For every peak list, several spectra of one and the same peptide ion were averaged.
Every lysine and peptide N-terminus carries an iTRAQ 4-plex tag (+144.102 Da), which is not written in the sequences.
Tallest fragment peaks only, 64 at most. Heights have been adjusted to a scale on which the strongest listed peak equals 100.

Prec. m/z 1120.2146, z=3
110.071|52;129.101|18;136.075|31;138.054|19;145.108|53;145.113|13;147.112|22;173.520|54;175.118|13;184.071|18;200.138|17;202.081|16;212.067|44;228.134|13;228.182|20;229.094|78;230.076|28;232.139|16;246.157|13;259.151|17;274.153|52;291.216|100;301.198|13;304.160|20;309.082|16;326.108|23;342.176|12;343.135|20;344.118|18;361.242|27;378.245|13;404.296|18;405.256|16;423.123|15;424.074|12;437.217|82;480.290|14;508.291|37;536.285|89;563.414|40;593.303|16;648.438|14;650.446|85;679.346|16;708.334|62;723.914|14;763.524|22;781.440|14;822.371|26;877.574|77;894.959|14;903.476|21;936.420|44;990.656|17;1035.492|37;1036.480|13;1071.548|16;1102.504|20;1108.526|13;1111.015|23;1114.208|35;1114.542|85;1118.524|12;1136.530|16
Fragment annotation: 291.216 is y1 +K | 563.414 is y2 +K | 650.446 is y3 +S | 763.524 is y4 +I | 877.574 is y5 +N | 990.656 is y6 +I | 723.914 is y10^2+ | 903.476 is y13^2+ +NMN | 274.153 is b1 +E | 437.217 is b2 +Y | 536.285 is b3 +V | 593.303 is b4 +G | 708.334 is b5 +D | 822.371 is b6 +N | 936.420 is b7 +N | 1035.492 is b8 +V | 1136.530 is b9 +T | 894.959 is y13-17^2+ | 1118.524 is b9-18 | 246.157 is a1 | 508.291 is a3 | 1114.208 is precursor-18^3+ | 1114.542 is precursor-17^3+ | 184.071 is int SN-18 | 200.138 is int NI-28 | 202.081 is int SN | 228.134 is int NI | 229.094 is int NN | 230.076 is int DN | 342.176 is int NNI | 343.135 is int NNN | 344.118 is int DNN | 136.075 is Y immonium | 145.108 is intact tag | 1036.480 is b8 isotope
Potential peptides:
- EYVGDNNVTTSNDNMNNNNNINISKK	secure, 99%
Mods: only the fixed ones; Formula: C129[13C]9H224N41[15N]3O51S; Bond coverage: 17 of 25; Stretches of unproven order: T10-D13, N14-N16

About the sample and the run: The origin of the sample is Plasmodium falciparum. Tandem mass spectra were obtained by HCD.